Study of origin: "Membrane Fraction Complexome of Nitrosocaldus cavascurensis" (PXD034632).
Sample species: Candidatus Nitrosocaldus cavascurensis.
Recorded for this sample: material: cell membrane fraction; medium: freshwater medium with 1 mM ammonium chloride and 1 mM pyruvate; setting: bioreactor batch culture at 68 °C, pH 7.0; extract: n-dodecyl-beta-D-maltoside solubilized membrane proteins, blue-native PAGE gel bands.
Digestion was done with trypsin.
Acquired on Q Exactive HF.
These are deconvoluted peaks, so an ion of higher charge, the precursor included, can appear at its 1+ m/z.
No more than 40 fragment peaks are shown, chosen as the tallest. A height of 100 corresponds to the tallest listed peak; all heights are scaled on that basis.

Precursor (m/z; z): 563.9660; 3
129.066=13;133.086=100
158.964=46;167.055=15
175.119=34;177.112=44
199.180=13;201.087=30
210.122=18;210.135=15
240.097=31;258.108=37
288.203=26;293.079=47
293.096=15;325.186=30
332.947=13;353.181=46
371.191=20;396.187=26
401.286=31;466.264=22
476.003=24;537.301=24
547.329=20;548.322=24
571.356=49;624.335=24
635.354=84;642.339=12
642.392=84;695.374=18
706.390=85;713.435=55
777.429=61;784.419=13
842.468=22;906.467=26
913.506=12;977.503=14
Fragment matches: 175.119 -> y1 | 288.203 -> y2 | 401.286 -> y3 | 548.322 -> y4 | 635.354 -> y5 | 706.390 -> y6 | 777.429 -> y7 | 906.467 -> y8 | 977.503 -> y9 | 258.108 -> b2 | 371.191 -> b3 | 642.339 -> b6 | 784.419 -> b8 | 571.356 -> y5-CH4SO | 642.392 -> y6-CH4SO | 842.468 -> y8-CH4SO | 913.506 -> y9-CH4SO | 240.097 -> b2-H2O | 353.181 -> b3-H2O | 466.264 -> b4-H2O | 537.301 -> b5-H2O | 624.335 -> b6-H2O | 695.374 -> b7-H2O | 201.087 -> int(AE)
Top candidate: EQIIASAAEAASM[Oxidation]ILR
Certainty: 0.99
Elemental formula: C71H124N20O25S | Theoretical neutral mass: 1688.8767 Da | Precursor error: -0.3 ppm | Explained intensity: 63% | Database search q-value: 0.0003 | Source protein: Thermosome subunit (ths, A0A2K5AQY0) | Protein positions: 503-518 | Precursor neutral mass: 1688.876 Da